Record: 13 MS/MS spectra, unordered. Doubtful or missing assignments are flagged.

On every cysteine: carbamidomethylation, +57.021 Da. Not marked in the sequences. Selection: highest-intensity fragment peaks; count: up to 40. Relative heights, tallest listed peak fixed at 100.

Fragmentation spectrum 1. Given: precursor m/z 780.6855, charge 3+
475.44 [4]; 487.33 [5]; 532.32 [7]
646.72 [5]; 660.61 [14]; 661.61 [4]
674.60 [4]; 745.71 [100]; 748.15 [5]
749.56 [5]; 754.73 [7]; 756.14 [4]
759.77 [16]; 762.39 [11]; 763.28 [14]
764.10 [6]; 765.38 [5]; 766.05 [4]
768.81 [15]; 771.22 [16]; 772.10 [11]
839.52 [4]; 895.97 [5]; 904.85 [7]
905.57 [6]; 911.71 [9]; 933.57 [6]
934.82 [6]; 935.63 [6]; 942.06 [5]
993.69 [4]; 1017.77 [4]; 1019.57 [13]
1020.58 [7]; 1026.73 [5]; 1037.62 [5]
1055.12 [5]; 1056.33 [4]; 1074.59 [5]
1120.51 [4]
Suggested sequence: no reliable match
Neutral mass: 2339.035 Da

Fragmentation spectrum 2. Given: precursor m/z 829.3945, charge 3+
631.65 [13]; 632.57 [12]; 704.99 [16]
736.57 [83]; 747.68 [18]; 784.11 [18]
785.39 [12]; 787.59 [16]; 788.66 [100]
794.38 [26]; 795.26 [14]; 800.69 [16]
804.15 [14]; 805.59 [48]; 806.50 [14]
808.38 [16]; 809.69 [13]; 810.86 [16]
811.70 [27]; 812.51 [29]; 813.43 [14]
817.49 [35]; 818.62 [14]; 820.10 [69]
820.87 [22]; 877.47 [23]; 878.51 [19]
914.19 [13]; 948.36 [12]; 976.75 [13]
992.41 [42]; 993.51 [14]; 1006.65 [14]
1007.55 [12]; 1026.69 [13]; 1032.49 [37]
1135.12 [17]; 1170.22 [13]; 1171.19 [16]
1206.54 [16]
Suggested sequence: unassigned
Neutral mass: 2485.162 Da

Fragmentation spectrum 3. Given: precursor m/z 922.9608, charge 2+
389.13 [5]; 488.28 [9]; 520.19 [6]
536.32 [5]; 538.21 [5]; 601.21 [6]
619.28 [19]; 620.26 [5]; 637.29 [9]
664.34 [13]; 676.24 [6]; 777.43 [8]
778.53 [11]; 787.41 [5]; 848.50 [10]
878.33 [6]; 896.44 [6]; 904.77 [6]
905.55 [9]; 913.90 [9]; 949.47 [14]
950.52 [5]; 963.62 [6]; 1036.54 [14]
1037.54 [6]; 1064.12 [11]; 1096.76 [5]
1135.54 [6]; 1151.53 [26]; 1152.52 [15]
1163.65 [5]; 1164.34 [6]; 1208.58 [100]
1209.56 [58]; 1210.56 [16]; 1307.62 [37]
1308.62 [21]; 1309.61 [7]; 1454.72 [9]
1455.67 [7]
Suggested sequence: unassigned
Neutral mass: 1843.907 Da

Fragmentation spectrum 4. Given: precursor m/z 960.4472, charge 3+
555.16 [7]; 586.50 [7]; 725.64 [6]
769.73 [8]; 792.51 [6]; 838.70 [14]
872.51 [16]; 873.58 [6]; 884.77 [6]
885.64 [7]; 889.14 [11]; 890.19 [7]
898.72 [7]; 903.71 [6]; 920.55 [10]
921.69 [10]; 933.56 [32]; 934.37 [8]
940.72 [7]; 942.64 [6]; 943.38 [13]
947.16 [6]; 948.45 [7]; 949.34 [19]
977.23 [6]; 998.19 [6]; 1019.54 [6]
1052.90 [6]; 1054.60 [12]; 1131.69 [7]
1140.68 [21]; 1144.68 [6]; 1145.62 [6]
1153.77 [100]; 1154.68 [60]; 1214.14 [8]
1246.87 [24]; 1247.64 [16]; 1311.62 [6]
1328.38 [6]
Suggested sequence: no reliable match
Neutral mass: 2878.320 Da

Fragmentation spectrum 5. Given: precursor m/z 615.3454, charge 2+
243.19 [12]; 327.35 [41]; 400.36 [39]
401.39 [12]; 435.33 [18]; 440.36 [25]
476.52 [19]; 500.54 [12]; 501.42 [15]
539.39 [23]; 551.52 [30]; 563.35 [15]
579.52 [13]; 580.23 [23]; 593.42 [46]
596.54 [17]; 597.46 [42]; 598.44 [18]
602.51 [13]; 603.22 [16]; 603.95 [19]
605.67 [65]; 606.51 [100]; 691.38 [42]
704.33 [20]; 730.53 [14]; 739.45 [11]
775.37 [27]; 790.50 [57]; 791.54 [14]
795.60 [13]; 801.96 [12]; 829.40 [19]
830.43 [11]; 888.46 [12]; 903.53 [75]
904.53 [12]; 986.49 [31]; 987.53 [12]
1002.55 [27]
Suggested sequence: NIVNGQKESIK - 40%
Neutral mass: 1228.676 Da
Peak labels:
243.19 [12] [y2-NH3]; 327.35 [41] [b3]; 400.36 [39] [?]
401.39 [12] [?]; 435.33 [18] [?]; 440.36 [25] [?]
476.52 [19] [y4]; 500.54 [12] [?]; 501.42 [15] [?]
539.39 [23] [?]; 551.52 [30] [?]; 563.35 [15] [?]
579.52 [13] [?]; 580.23 [23] [?]; 593.42 [46] [?]
596.54 [17] [?]; 597.46 [42] [?]; 598.44 [18] [?]
602.51 [13] [?]; 603.22 [16] [?]; 603.95 [19] [?]
605.67 [65] [?]; 606.51 [100] [prec-H2O++]; 691.38 [42] [?]
704.33 [20] [?]; 730.53 [14] [?]; 739.45 [11] [?]
775.37 [27] [?]; 790.50 [57] [?]; 791.54 [14] [?]
795.60 [13] [?]; 801.96 [12] [?]; 829.40 [19] [?]
830.43 [11] [?]; 888.46 [12] [?]; 903.53 [75] [y8]
904.53 [12] [y8 iso1]; 986.49 [31] [?]; 987.53 [12] [?]
1002.55 [27] [y9]

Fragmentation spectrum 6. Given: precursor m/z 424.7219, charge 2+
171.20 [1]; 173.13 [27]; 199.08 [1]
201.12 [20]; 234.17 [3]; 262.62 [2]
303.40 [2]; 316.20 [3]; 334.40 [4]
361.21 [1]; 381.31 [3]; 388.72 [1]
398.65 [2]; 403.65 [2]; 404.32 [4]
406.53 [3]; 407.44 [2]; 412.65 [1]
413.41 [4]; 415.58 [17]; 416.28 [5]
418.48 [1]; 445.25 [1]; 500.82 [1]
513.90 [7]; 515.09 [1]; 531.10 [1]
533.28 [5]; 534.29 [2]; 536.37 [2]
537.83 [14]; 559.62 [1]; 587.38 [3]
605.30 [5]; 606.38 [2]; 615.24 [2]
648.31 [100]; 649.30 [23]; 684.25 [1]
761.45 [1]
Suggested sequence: SLDEGLSK - 85%
Chemical formula: C35H61N9O15 | Cleavages seen: 5 of 7 | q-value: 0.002 | Neutral mass: 847.429 Da
Peak labels:
171.20 [1] [?]; 173.13 [27] [a2]; 199.08 [1] [?]
201.12 [20] [b2]; 234.17 [3] [y2]; 262.62 [2] [?]
303.40 [2] [?]; 316.20 [3] [b3]; 334.40 [4] [?]
361.21 [1] [?]; 381.31 [3] [y7++]; 388.72 [1] [?]
398.65 [2] [?]; 403.65 [2] [?]; 404.32 [4] [y4]
406.53 [3] [?]; 407.44 [2] [?]; 412.65 [1] [?]
413.41 [4] [?]; 415.58 [17] [prec-H2O++]; 416.28 [5] [?]
418.48 [1] [?]; 445.25 [1] [?]; 500.82 [1] [?]
513.90 [7] [?]; 515.09 [1] [?]; 531.10 [1] [?]
533.28 [5] [y5]; 534.29 [2] [y5 iso1]; 536.37 [2] [?]
537.83 [14] [?]; 559.62 [1] [?]; 587.38 [3] [a6]
605.30 [5] [?]; 606.38 [2] [?]; 615.24 [2] [?]
648.31 [100] [y6]; 649.30 [23] [y6 iso1]; 684.25 [1] [?]
761.45 [1] [?]

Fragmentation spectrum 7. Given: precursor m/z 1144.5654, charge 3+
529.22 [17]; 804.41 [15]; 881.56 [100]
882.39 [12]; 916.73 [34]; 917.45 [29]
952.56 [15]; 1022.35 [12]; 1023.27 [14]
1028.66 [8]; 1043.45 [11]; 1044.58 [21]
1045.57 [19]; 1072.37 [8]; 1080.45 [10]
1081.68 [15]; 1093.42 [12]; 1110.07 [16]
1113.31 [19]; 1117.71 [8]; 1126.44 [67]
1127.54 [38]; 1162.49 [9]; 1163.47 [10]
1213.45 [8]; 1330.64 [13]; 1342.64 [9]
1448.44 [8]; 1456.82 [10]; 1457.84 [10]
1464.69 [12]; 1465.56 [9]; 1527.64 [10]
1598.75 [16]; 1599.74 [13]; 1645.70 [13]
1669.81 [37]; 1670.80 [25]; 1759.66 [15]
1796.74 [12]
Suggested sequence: unknown
Neutral mass: 3430.674 Da

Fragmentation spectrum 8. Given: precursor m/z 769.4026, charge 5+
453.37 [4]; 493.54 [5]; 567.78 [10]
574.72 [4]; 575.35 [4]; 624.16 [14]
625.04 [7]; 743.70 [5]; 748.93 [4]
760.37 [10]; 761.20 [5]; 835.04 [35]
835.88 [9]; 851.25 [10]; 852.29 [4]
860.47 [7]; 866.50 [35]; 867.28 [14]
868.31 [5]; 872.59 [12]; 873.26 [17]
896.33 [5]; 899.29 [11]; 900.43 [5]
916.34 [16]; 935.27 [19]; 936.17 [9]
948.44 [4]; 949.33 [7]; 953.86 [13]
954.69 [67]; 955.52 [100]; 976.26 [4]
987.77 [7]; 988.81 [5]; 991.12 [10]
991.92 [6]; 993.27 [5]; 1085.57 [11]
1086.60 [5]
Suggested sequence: no peptide assigned
Neutral mass: 3841.977 Da

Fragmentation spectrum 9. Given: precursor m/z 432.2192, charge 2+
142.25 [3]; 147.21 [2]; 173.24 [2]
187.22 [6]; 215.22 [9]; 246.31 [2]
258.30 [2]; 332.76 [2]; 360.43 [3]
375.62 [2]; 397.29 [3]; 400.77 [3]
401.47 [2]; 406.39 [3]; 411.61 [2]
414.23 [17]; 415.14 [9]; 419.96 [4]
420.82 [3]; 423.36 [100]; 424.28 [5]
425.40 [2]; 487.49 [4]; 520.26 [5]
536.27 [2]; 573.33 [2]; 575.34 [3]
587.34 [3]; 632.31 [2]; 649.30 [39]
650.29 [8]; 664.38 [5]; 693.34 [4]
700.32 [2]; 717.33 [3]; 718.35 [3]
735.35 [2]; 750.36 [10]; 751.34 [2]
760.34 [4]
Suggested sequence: LTENMQK - 85%
Chemical formula: C35H62N10O13S | Cleavages seen: 4 of 6 | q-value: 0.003 | Neutral mass: 862.424 Da
Peak labels:
142.25 [3] [?]; 147.21 [2] [y1]; 173.24 [2] [?]
187.22 [6] [a2]; 215.22 [9] [b2]; 246.31 [2] [?]
258.30 [2] [?]; 332.76 [2] [?]; 360.43 [3] [?]
375.62 [2] [?]; 397.29 [3] [?]; 400.77 [3] [?]
401.47 [2] [?]; 406.39 [3] [?]; 411.61 [2] [?]
414.23 [17] [?]; 415.14 [9] [?]; 419.96 [4] [?]
420.82 [3] [?]; 423.36 [100] [prec-H2O++]; 424.28 [5] [?]
425.40 [2] [?]; 487.49 [4] [?]; 520.26 [5] [y4]
536.27 [2] [?]; 573.33 [2] [?]; 575.34 [3] [?]
587.34 [3] [?]; 632.31 [2] [y5-NH3]; 649.30 [39] [y5]
650.29 [8] [y5 iso1]; 664.38 [5] [?]; 693.34 [4] [?]
700.32 [2] [b6-NH3]; 717.33 [3] [b6]; 718.35 [3] [?]
735.35 [2] [?]; 750.36 [10] [y6]; 751.34 [2] [y6 iso1]
760.34 [4] [?]

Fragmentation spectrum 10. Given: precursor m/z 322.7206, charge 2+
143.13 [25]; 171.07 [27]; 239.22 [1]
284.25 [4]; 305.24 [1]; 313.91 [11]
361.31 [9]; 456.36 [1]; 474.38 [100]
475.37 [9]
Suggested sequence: none found
Neutral mass: 643.427 Da

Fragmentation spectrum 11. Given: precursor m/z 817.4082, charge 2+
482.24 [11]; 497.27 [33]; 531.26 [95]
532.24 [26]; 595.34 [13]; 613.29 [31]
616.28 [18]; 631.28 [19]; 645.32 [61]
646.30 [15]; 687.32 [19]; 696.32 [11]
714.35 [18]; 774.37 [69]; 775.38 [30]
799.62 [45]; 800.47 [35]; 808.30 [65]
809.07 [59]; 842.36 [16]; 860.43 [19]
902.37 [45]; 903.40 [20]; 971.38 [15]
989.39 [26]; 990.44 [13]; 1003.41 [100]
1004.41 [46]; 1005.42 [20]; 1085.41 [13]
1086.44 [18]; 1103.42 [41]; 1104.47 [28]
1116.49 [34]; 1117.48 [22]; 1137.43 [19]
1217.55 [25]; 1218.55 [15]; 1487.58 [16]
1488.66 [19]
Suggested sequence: none found
Neutral mass: 1632.802 Da

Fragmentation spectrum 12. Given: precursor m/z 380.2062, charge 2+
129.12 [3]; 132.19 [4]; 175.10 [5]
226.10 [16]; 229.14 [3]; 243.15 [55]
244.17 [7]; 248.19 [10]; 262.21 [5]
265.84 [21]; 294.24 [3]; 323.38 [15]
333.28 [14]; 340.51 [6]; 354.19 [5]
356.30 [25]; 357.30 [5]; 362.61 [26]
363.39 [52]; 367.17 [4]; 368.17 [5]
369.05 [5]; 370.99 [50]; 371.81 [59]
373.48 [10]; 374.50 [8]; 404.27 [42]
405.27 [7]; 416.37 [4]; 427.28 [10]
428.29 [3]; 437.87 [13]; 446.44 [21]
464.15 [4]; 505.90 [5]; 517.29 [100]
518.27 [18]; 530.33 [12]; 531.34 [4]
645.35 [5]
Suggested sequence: NQLAASR - 90%
Chemical formula: C30H54N12O11 | Cleavages seen: 6 of 6 | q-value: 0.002 | Species: Magallana gigas | Neutral mass: 758.398 Da
Peak labels:
129.12 [3] [?]; 132.19 [4] [?]; 175.10 [5] [y1]
226.10 [16] [b2-NH3]; 229.14 [3] [?]; 243.15 [55] [b2]
244.17 [7] [?]; 248.19 [10] [?]; 262.21 [5] [y2]
265.84 [21] [?]; 294.24 [3] [?]; 323.38 [15] [y6++]
333.28 [14] [y3]; 340.51 [6] [?]; 354.19 [5] [?]
356.30 [25] [b3]; 357.30 [5] [b3 iso1]; 362.61 [26] [?]
363.39 [52] [?]; 367.17 [4] [?]; 368.17 [5] [?]
369.05 [5] [?]; 370.99 [50] [prec-H2O++]; 371.81 [59] [?]
373.48 [10] [?]; 374.50 [8] [?]; 404.27 [42] [y4]
405.27 [7] [y4 iso1]; 416.37 [4] [?]; 427.28 [10] [b4]
428.29 [3] [b4 iso1]; 437.87 [13] [?]; 446.44 [21] [?]
464.15 [4] [?]; 505.90 [5] [?]; 517.29 [100] [y5]
518.27 [18] [y5 iso1]; 530.33 [12] [?]; 531.34 [4] [?]
645.35 [5] [y6]

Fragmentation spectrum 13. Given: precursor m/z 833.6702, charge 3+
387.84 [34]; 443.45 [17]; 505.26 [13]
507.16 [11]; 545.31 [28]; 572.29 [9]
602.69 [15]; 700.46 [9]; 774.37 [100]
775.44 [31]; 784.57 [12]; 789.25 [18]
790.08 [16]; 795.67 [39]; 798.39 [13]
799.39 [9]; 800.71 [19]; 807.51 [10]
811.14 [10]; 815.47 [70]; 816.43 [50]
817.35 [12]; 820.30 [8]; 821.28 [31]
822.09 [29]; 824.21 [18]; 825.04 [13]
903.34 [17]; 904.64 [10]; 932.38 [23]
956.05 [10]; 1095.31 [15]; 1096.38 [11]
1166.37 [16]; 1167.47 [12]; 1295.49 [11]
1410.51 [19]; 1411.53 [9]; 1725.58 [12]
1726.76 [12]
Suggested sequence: unassigned
Neutral mass: 2497.989 Da

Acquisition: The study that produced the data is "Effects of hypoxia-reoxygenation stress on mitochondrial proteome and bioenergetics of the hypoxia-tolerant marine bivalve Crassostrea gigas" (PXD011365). The sample was sourced from Magallana gigas. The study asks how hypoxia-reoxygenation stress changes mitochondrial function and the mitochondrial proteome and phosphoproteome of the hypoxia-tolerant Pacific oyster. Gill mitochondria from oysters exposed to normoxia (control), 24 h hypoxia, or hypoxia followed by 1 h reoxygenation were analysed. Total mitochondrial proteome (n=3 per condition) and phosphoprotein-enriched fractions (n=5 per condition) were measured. For digestion, trypsin was used. Fragments were measured at unit resolution, so match them within 0.5 m/z.